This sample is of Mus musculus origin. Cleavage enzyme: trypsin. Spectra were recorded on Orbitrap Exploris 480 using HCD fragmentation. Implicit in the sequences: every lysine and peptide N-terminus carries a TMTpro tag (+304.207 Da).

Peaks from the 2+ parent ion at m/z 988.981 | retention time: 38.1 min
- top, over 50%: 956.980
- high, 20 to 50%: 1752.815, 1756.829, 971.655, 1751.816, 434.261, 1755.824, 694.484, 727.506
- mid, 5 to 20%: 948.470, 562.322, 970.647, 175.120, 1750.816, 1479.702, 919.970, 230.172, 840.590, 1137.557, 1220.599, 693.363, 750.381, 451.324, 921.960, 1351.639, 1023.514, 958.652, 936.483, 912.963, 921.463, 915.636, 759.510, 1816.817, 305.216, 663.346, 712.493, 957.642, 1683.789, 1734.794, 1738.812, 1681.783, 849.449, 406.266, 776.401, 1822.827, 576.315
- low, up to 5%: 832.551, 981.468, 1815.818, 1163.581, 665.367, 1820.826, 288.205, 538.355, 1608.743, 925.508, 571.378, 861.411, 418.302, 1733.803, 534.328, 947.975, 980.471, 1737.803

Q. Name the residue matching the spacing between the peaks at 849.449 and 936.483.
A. gap=87.034; residue=serine (S); residue mass=87.032

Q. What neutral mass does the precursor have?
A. Applying (m/z − 1.00728) × 2 yields 1975.947 Da.

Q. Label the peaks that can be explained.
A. 175.120 -> y1 +R, 288.205 -> y2 +L, 576.315 -> y6, 663.346 -> y7 +S, 750.381 -> y8 +S, 849.449 -> y9 +V, 936.483 -> y10 +S, 1023.514 -> y11 +S, 1137.557 -> y12 +N, 434.261 -> b1 +E, 562.322 -> b2 +Q, 693.363 -> b3 +M, 1220.599 -> y13-CH4SO, 1351.639 -> y14-CH4SO, 1479.702 -> y15-CH4SO, 776.401 -> b4-CH4SO, 1163.581 -> b8-CH4SO, 406.266 -> a1, 534.328 -> a2, 665.367 -> a3, 956.980 -> parent-CH4SO^2, 980.471 -> parent-NH3^2, 305.216 -> whole tag

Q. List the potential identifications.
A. EQMM[Oxidation]NSSVSSGSGSLR
Match probability: 95%

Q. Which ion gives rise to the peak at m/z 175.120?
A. The peak at m/z 175.120 is the ion y1, which here means the last residue (R), charge 1+.

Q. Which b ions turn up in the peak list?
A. b1, b2 and b3.